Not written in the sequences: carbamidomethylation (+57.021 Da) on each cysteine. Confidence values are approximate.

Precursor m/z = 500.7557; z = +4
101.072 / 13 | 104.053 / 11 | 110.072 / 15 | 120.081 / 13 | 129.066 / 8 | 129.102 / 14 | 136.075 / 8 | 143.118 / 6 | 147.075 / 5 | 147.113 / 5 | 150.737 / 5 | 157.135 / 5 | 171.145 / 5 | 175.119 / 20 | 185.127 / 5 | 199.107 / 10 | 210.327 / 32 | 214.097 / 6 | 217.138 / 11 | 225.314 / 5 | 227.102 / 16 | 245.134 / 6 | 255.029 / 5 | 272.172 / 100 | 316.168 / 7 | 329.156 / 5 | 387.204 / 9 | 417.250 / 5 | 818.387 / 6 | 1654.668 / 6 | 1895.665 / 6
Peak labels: 175.12 -> y1, 272.17 -> y2, 245.13 -> b2, 316.17 -> b3, 387.20 -> b4, 217.14 -> a2, 157.14 -> internal-LA-CO, 185.13 -> internal-LA, 199.11 -> internal-PE-CO, 227.10 -> internal-PE, 101.07 -> imm Q, 104.05 -> imm M, 110.07 -> imm H
Leading candidate: MLAAIGQPELVDTHHDPR
Chance of being right: 90%
PTMs: none; Formula: C86H138N26O27S; Mass error: -0.4 ppm; Explained intensity: 62%; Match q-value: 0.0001; Species: Cupriavidus necator; Order not shown by the fragments: M1-L2, I5-D16

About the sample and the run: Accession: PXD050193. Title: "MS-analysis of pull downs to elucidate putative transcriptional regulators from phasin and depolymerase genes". Sample origin: Cupriavidus necator H16. Conditions of this sample: strain: Re2058/pCB113 (derived from H16); material: promoter pull-down eluate from crude protein extract; medium: mineral salts medium with canola oil and urea; treatment: promoter DNA pull-down. The peptides result from digestion with trypsin. Data acquired on Q Exactive HF. Where isotope peaks gave a fragment's charge, it was converted to its singly charged m/z.